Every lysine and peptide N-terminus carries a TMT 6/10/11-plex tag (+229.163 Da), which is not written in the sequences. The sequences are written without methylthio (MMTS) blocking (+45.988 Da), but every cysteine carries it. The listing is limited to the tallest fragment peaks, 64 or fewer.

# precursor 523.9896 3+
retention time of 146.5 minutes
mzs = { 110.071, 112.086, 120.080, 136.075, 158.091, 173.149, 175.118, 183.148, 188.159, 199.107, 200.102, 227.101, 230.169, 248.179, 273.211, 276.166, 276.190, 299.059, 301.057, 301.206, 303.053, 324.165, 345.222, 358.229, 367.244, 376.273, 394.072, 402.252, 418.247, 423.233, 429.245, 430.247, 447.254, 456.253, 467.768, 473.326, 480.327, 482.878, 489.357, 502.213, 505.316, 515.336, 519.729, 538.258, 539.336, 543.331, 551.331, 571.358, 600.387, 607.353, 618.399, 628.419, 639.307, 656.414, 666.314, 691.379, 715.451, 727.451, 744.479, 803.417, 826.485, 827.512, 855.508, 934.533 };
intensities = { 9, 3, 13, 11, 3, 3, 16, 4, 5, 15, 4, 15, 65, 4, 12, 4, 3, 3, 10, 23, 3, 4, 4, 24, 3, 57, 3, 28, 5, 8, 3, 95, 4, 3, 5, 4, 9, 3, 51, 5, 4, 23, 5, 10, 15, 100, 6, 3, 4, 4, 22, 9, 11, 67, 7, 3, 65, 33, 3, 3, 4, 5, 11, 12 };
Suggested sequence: AELIAQPELK, 99%
Modifications: only the fixed ones
Formula: C66[13C]8H126N14[15N]2O20
Calculated mass: 1568.9543 Da
Mass error: -4.7 ppm
Explained intensity: 76%
Observed mass: 1568.947 Da
Labelled peaks:
PE-CO internal	199.107
AQ internal	200.102
PE internal	227.101
intact tag	230.169
a1	273.211
b1	301.206
y4(2+)	358.229
y1	376.273
a2	402.252
b2	430.247
y2	489.357
y7-H2O(2+)	505.316
a3	515.336
b3	543.331
y3-H2O	600.387
y3	618.399
a4	628.419
b4	656.414
y4	715.451
b5	727.451
y5-NH3	826.485
a6	827.512
b6	855.508

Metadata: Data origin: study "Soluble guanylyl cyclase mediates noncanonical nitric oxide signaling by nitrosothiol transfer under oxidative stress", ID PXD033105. Species in the dataset: Mus musculus and Rattus norvegicus. The digestion used trypsin. Source instrument: Q Exactive HF.